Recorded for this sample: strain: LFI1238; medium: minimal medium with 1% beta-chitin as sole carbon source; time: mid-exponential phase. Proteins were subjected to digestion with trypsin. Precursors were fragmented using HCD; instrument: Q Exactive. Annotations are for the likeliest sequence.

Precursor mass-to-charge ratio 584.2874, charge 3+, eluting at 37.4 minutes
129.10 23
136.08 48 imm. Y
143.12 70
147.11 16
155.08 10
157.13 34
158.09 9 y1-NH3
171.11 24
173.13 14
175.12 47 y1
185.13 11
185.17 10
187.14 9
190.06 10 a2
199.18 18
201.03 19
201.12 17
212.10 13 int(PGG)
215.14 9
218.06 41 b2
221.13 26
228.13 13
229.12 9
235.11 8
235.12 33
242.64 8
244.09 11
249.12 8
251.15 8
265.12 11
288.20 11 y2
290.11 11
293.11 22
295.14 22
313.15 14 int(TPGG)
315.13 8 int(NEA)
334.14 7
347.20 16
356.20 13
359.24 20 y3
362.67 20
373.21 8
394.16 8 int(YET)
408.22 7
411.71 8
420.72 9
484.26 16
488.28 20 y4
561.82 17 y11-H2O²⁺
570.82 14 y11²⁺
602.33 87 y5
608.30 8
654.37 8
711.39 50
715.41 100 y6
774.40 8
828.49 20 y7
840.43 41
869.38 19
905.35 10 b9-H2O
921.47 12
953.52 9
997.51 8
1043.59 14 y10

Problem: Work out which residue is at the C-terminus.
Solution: Arginine [R].

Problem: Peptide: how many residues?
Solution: The peptide has 16 residues.

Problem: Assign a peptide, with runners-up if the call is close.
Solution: GC(+57.02)YETPGGTIINEALR
Reliability: 0.99

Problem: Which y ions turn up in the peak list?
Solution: y1, y2, y3, y4, y5, y6, y7, y10 and y11.

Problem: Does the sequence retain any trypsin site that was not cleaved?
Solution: None.